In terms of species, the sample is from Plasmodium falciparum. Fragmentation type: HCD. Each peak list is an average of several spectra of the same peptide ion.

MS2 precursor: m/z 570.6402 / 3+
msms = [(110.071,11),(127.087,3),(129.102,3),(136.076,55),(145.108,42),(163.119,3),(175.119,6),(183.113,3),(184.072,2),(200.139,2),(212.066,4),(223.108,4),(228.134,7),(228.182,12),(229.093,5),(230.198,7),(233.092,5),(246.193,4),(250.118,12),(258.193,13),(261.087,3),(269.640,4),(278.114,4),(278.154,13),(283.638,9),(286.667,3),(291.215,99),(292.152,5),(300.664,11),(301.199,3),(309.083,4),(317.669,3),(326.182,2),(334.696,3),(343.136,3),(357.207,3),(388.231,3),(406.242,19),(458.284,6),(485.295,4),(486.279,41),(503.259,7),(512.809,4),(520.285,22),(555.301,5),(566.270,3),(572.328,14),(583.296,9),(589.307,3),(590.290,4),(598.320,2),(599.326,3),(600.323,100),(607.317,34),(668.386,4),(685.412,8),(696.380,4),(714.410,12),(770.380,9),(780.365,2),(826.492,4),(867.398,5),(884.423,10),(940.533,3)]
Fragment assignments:
291.215,y1
406.242,y2
520.285,y3
607.317,y4
770.380,y5
884.423,y6
258.193,b1
486.279,b3
600.323,b4
826.492,b6
940.533,b7
388.231,y2-18
503.259,y3-17
589.307,y4-18
590.290,y4-17
867.398,y6-17
583.296,b4-17
696.380,b5-17
230.198,a1
458.284,a3
572.328,a4
200.139,int. NL-28
228.134,int. NL
229.093,int. NN
250.118,int. NY-28
278.114,int. NY
343.136,int. NNN
136.076,imm. Y
145.108,whole tag
Match: (+144.10)-INNNLLNYSNDK(+144.10) 0.99
Modified residues: an iTRAQ 4-plex tag on the N-terminus and an iTRAQ 4-plex tag on K12
Chemical formula: C68[13C]6H120N20[15N]2O24
Monoisotopic mass: 1708.8988 Da
From protein: Probable ATP-dependent helicase PF08_0048 (PF08_0048, C0H4W3)
Location: 1720-1731